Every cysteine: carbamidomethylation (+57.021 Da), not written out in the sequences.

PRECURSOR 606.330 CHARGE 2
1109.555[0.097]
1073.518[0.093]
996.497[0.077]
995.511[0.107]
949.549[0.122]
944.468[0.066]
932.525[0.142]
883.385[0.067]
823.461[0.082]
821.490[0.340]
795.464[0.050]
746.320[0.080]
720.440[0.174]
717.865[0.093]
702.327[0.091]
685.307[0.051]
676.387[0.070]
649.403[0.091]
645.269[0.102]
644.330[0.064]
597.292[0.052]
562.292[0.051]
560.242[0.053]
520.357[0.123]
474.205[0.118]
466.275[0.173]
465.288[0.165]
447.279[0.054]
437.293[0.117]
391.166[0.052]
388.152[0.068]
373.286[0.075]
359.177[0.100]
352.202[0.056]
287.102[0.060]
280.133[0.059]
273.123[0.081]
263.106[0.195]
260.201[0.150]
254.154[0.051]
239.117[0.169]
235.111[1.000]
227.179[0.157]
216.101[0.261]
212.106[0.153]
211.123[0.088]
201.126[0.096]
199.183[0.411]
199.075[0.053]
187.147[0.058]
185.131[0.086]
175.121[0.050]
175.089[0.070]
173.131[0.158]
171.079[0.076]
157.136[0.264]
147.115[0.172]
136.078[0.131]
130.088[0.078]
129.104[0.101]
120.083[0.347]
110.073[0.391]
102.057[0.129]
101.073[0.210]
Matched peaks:
ion	m/z
y1	147.115
y2	260.201
y3	373.286
y4	520.357
y5	649.403
y6	720.440
y7	821.490
y8	949.549
b2	263.106
b3	391.166
y1-H2O	129.104
y1-NH3	130.088
y8-NH3	932.525
y8-H2O(2+)	466.275
b4-H2O	474.205
a2	235.111
imm. Q	101.073
imm. E	102.057
imm. F	120.083
Peptide candidates:
#1 DFQTAEFLLK, 0.99
PTMs: none
Calculated mass: 1210.6234 Da
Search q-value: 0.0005
Measured neutral mass: 1210.645 Da
Order not shown by the fragments: D1-F2

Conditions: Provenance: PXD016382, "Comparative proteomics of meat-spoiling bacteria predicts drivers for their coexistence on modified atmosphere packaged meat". The sample: material: bacterial cells; medium: meat simulation medium; time: exponential growth phase. Digestion enzyme: trypsin. Acquisition details: instrument Q Exactive HF-X, fragmentation HCD.